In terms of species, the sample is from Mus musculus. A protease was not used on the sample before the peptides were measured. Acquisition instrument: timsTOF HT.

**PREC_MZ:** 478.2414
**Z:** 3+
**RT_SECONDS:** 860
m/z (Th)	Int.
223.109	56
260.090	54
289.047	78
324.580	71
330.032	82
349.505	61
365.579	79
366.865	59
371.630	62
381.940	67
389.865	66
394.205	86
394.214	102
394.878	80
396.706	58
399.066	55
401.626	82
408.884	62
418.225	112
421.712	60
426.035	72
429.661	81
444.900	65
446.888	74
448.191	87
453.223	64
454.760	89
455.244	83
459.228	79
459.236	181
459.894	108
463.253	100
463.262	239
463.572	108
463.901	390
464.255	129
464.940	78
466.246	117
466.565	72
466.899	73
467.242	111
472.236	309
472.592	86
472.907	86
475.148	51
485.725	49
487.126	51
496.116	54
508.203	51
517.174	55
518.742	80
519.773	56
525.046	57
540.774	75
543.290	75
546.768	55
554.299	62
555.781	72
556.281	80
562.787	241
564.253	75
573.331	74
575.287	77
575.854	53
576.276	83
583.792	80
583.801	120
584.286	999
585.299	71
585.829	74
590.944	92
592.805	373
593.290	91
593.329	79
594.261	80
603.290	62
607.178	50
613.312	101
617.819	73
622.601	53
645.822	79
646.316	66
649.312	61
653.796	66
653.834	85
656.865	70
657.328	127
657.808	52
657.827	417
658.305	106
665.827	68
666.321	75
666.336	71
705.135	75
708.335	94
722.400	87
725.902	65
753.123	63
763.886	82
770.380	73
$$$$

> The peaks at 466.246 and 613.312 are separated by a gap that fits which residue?
The gap comes to 147.066. The residue that fits is phenylalanine (F), residue mass 147.068.

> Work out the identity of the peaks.
y2 +FG at 223.109, y4 +SR at 466.246, y5 +F at 613.312, y7^2 +RR at 463.262, y10^2 +SGD at 592.805, y11^2 +F at 666.336, b5 at 508.203, y9-NH3^2 at 540.774, y10-H2O^2 at 583.792, y10-NH3^2 at 584.286, y11-H2O^2 at 657.328, y11-NH3^2 at 657.827, parent-H2O^3 at 472.236, internal SGD at 260.090

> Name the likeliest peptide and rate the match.
TFSGDRRFSRFG (prob. 0.99)

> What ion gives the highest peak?
That peak, m/z 584.286, is y10-NH3^2: the last 10 residues (SGDRRFSRFG), charge 2+ after loss of ammonia.

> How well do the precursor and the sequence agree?
Error +1.1 ppm vs. calculated m/z 478.2409.